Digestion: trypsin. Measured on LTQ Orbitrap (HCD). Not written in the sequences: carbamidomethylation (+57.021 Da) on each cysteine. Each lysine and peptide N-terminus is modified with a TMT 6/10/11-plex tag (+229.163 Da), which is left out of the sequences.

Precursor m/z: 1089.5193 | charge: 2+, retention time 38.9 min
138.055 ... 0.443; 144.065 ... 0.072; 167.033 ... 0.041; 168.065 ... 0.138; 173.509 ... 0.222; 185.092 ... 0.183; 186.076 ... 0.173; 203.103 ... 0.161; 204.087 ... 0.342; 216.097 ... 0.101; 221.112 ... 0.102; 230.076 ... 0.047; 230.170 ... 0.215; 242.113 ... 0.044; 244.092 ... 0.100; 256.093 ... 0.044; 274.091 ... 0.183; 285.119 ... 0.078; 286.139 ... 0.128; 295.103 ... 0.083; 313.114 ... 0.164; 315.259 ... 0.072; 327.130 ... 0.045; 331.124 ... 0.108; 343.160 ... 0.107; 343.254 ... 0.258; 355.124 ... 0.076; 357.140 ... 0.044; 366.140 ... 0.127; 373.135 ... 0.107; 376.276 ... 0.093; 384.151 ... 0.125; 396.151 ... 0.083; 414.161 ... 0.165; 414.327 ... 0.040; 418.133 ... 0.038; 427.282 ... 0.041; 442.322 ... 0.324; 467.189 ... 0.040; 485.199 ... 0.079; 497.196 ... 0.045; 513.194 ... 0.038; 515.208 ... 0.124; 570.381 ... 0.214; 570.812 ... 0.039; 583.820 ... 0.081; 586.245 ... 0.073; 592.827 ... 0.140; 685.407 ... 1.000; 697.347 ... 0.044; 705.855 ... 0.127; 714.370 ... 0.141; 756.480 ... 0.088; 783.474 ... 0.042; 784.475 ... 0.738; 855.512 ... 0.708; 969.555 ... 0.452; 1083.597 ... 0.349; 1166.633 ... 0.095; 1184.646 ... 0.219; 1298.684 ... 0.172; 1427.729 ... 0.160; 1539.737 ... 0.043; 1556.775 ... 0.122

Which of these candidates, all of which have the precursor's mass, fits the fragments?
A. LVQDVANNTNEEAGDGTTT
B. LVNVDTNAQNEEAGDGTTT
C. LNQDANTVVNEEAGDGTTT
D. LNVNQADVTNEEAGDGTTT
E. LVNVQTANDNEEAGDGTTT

A, that is, LVQDVANNTNEEAGDGTTT.

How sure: 99%
Fragment matches: y2-H2O at 203.10, int NT at 216.10, y2 at 221.11, int GDG at 230.08, intact tag at 230.17, int QD at 244.09, int DVA at 286.14, a1 at 315.26, int GDGT at 331.12, int VQD at 343.16, b1 at 343.25, int NEE-H2O at 355.12, int NEE at 373.14, a2 at 414.33, b2 at 442.32, b3 at 570.38, b4 at 685.41, a5 at 756.48, b5 at 784.48, b6 at 855.51, b7 at 969.56, b8 at 1083.60, b9-H2O at 1166.63, b9 at 1184.65, b10 at 1298.68, b11 at 1427.73, b12-NH3 at 1539.74, b12 at 1556.78